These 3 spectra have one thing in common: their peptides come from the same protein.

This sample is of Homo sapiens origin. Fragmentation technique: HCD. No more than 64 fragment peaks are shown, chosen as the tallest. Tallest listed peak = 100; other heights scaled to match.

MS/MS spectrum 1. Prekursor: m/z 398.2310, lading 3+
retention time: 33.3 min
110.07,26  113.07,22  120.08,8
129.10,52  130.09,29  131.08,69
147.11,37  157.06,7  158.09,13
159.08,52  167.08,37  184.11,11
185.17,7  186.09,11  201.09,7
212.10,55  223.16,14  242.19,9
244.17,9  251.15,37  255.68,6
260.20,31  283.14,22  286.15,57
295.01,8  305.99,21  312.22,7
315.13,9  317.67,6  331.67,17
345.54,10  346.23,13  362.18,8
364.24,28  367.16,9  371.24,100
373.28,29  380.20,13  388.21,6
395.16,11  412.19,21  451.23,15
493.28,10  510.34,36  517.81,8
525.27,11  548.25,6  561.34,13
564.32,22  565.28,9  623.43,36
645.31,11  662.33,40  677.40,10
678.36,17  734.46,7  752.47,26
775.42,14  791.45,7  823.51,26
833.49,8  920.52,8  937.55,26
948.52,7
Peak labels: 147.11 y1 +K, 260.20 y2 +L, 373.28 y3 +I, 510.34 y4 +H, 255.68 y4(2+), 623.43 y5 +I, 312.22 y5(2+), 752.47 y6 +E, 823.51 y7 +A, 937.55 y8 +N, 517.81 y9(2+) +P, 345.54 y9(3+), 159.08 b2 +AS, 129.10 y1-H2O, 130.09 y1-NH3, 242.19 y2-H2O, 734.46 y6-H2O, 920.52 y8-NH3, 131.08 a2, 283.14 internal-PNA, 315.13 internal-NAE, 362.18 internal-EIH-H2O, 364.24 internal-IHI, 380.20 internal-EIH, 412.19 internal-PNAE, 451.23 internal-AEIH, 493.28 internal-EIHI, 525.27 internal-PNAEI, 662.33 internal-PNAEIH, 110.07 imm(H)
Top hit: ASPNAEIHILK
Estimated confidence: 99%

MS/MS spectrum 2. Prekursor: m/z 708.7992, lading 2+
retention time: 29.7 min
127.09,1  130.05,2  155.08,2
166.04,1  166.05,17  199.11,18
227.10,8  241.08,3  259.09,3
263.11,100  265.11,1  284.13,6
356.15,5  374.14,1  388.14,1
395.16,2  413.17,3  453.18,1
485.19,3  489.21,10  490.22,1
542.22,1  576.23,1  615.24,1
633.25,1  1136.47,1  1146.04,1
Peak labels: 166.05 y1 +M(ox), 263.11 y2 +P, 489.21 y4 +PE, 576.23 y5 +S, 633.25 y6 +G, 155.08 b2 +GP, 284.13 b3 +E, 413.17 b4 +E, 542.22 b5 +E, 199.11 y2-CH4SO, 374.14 y3-H2O, 615.24 y6-H2O, 395.16 b4-H2O, 1136.47 b11-H2O, 127.09 a2, 227.10 internal-PE, 241.08 internal-EE-H2O, 259.09 internal-EE, 356.15 internal-PEE, 388.14 internal-EEE, 485.19 internal-PEEE
Top hit: GPEEEEIGSPEPM(ox)
Estimated confidence: 99%

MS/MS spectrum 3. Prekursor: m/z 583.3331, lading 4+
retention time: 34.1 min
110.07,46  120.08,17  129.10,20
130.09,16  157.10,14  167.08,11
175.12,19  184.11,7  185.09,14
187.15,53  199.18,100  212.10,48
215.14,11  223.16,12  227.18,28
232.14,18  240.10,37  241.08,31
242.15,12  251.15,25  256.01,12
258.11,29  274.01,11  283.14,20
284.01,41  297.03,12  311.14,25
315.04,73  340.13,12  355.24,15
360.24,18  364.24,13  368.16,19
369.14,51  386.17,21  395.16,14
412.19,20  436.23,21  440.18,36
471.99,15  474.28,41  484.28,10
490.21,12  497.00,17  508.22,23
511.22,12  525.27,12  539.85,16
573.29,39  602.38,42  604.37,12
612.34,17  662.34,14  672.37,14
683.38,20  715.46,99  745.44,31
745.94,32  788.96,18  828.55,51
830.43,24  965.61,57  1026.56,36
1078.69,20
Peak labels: 175.12 y1 +R, 232.14 y2 +G, 360.24 y3 +K, 474.28 y4 +N, 602.38 y5 +K, 715.46 y6 +L, 828.55 y7 +I, 965.61 y8 +H, 1078.69 y9 +I, 539.85 y9(2+), 604.37 y10(2+) +E, 745.44 y13(2+) +PNA, 788.96 y14(2+) +S, 227.18 b2 +LI, 355.24 b3 +Q, 484.28 b4 +E, 612.34 b5 +Q, 683.38 b6 +A, 199.18 a2, 157.10 internal-SP-CO, 167.08 internal-SP-H2O, 184.11 internal-PN-CO, 185.09 internal-SP, 212.10 internal-PN, 223.16 internal-IH-CO, 240.10 internal-QE-H2O, 242.15 internal-IQ, 251.15 internal-IH, 258.11 internal-QE, 283.14 internal-PNA, 364.24 internal-IHI, 368.16 internal-QEQ-H2O, 386.17 internal-QEQ, 412.19 internal-PNAE, 525.27 internal-PNAEI, 110.07 imm(H), 745.94 y13(2+) 13C
Top hit: LIQEQAASPNAEIHILKNKGR
Estimated confidence: 99%

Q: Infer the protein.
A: Kinesin-like protein KIF22 (KIF22, Q14807).

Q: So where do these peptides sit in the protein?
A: GPEEEEIGSPEPM (404-416), LIQEQAASPNAEIHILKNKGR (536-556), ASPNAEIHILK (542-552).

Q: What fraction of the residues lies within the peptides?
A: 34 of 665 residues (5%).